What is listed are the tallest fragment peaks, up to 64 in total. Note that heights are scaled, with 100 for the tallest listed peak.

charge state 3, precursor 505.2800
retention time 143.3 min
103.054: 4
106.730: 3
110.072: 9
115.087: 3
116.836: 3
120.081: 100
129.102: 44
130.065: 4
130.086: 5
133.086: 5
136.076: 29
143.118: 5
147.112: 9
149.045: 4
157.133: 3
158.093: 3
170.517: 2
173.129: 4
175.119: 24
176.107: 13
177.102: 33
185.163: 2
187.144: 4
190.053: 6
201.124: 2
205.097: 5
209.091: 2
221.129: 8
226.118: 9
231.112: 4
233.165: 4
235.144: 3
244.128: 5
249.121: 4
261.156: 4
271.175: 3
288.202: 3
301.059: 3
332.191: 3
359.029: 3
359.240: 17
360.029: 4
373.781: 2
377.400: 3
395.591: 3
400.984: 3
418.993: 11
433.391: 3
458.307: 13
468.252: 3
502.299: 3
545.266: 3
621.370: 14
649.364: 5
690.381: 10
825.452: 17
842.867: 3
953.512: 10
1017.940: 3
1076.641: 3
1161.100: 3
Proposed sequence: GFLDKQGFYVALR (highly likely, 90%)
Modified residues: none
Formula: C72H108N18O18
Protein match: Epidermal growth factor receptor substrate 15-like 1 (EPS15L1, Q9UBC2)
Protein positions: 66-78
Residues the ladder does not order: G1-F2, L3-K5, G7-F8
Peak identities:
immonium F 120.081
immonium Y 136.076
y(1)-17 158.093
y(1) 175.119
a(2) 177.102
b(2) 205.097
internal-DK 244.128
y(2)-17 271.175
y(2) 288.202
y(3) 359.240
y(4) 458.307
y(5) 621.370
y(7) 825.452
y(8) 953.512

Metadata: Material from Homo sapiens was analysed. Sample conditions: material: fibroblast cells; treatment: interleukin 1-beta; extract: nuclear protein fraction; method: data-dependent LC-MS/MS, Q Exactive, label-free. The proteins underwent trypsin digestion. How were the ions fragmented? By HCD.